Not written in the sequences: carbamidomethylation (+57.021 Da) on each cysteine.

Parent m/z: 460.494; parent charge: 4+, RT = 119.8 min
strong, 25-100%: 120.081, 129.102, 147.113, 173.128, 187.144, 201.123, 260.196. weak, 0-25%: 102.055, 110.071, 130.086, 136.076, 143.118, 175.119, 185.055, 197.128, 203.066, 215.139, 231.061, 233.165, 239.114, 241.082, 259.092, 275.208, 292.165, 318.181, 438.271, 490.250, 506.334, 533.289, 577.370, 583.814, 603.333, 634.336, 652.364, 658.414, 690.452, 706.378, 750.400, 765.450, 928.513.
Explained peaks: 102.06 (imm(E)), 110.07 (imm(H)), 129.10 (y1-H2O), 130.09 (y1-NH3), 136.08 (imm(Y)), 147.11 (y1), 173.13 (a2), 187.14 (internal IT-CO), 197.13 (internal IT-H2O), 201.12 (b2), 215.14 (internal IT), 239.11 (internal TH), 241.08 (internal EE-H2O), 259.09 (internal EE), 275.21 (y2), 292.17 (internal YK), 438.27 (y3), 533.29 (y8(2+)), 583.81 (y9(2+)), 634.34 (y10(2+)), 652.36 (y5), 765.45 (y6), 928.51 (y7)
Possible peptides:
- SLEEITTHYIDVYKK [0.99]
Modified residues: none | Explained intensity: 64% | Bonds covered: 10 of 14 | Observed mass: 1837.947 Da

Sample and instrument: Experimental condition: organism: microbial mat metagenome (Epsilon- and Gammaproteobacteria); material: filamentous microbial biofilm; setting: shallow-water marine gas vent, about 3 m depth; extract: total protein, Laemmli buffer and urea, in-gel trypsin digest; method: label-free nanoLC-MS/MS, C18, Q Exactive HF, data-dependent acquisition. For digestion, trypsin was used.